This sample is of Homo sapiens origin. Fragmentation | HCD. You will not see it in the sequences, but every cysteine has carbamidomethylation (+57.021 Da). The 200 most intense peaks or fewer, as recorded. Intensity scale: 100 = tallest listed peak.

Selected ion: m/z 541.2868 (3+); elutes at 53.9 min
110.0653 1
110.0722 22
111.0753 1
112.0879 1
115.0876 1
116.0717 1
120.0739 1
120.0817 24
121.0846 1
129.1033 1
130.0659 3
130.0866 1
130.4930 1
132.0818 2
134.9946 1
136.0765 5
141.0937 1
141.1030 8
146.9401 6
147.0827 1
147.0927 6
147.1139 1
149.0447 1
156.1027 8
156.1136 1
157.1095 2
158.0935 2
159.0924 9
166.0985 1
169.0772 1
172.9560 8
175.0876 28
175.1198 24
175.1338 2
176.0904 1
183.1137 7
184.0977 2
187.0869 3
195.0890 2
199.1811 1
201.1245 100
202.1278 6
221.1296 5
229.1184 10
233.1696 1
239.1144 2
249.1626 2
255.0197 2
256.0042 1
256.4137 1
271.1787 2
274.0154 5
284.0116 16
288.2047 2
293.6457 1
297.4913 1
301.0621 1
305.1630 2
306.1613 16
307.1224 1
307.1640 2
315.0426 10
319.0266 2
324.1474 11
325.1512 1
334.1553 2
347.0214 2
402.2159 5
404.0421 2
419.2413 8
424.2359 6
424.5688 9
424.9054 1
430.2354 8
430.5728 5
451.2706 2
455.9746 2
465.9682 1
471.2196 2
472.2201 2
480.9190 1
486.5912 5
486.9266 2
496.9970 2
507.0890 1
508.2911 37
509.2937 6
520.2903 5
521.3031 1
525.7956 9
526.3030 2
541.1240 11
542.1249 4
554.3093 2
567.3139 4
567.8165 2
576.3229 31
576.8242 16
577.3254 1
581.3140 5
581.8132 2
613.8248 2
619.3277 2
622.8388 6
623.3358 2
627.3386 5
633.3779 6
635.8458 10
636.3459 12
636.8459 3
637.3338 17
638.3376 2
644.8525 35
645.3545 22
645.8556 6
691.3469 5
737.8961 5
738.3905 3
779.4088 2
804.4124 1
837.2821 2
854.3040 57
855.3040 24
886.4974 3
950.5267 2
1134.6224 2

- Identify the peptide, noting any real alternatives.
  FWHTFNRLTPFR
Probability: 99%

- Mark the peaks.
    110.0722 imm. H
  111.0753 imm. H iso1
  112.0879 imm. R-NH3
  120.0817 imm. F
  121.0846 imm. F iso1
  157.1095 y1-H2O
  158.0935 y1-NH3
  159.0924 imm. W
  175.1198 y1
  305.1630 y2-NH3
  306.1613 a2
  307.1640 a2 iso1
  334.1553 b2
  402.2159 y3-NH3
  419.2413 y3
  430.2354 y10³⁺
  430.5728 y10³⁺ iso1
  471.2196 b3
  520.2903 y4
  525.7956 y8²⁺
  567.3139 y9-H2O²⁺
  567.8165 y9-H2O²⁺ iso1
  576.3229 y9²⁺
  576.8242 y9²⁺ iso1
  577.3254 y9²⁺ iso2
  633.3779 y5
  635.8458 y10-H2O²⁺
  636.3459 y10-NH3²⁺
  636.8459 y10-NH3²⁺ iso1
  644.8525 y10²⁺
  645.3545 y10²⁺ iso1
  645.8556 y10²⁺ iso2
  737.8961 y11²⁺
  886.4974 y7-NH3
  1134.6224 y9-NH3